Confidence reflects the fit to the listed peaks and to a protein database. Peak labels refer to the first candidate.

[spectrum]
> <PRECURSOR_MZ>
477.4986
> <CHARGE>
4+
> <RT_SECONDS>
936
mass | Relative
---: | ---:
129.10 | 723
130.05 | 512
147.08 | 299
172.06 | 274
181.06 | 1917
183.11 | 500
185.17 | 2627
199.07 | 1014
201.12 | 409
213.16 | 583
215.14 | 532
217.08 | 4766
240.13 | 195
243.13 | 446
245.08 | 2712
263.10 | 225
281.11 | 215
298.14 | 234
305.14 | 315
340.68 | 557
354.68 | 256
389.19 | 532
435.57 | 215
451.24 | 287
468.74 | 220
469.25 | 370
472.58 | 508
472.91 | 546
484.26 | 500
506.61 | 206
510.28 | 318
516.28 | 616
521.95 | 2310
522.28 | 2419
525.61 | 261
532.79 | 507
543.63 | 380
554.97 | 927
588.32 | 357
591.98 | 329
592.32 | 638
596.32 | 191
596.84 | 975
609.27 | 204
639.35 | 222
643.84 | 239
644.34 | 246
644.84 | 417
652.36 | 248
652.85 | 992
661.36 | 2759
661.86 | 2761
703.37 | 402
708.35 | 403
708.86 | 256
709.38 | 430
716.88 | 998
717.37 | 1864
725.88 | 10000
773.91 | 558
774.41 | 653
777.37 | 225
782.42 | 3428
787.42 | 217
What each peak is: 130.05 y1-NH3, 147.08 y1, 185.17 internal-VI-CO, 213.16 internal-VI, 215.14 internal-IE-CO, 217.08 a2, 243.13 internal-IE, 245.08 b2, 468.74 y7++, 484.26 y11+++, 506.61 b12+++, 521.95 y12+++, 522.28 y12+++ iso1, 532.79 y8++, 554.97 y13+++, 588.32 y9-NH3++, 596.84 y9++, 652.36 y10-H2O++, 652.85 y10-NH3++, 661.36 y10++, 661.86 y10++ iso1, 716.88 y11-H2O++, 717.37 y11-NH3++, 725.88 y11++, 773.91 y12-NH3++, 774.41 y12-NH3++ iso1, 782.42 y12++
Peptide: DEVIEEKKHRRPENQ (confidence 0.99)
PTMs: none
Calculated mass: 1905.9657 Da
Intensity explained: 75%
Bond coverage: 9 of 14
Precursor neutral mass: 1905.965 Da
Stretches of unproven order: D1-E2, H9-P12, E13-N14

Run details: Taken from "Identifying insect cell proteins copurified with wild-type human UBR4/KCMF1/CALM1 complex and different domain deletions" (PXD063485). Material from Trichoplusia ni was analysed. Sample conditions: strain: High Five cells; material: purified recombinant human UBR4/KCMF1/CALM1 complex with copurified insect proteins; extract: HisTrap affinity and size-exclusion purification. Peptides were generated by digestion with Asp-N. Mass spectrometer Orbitrap Exploris 480, fragmentation HCD.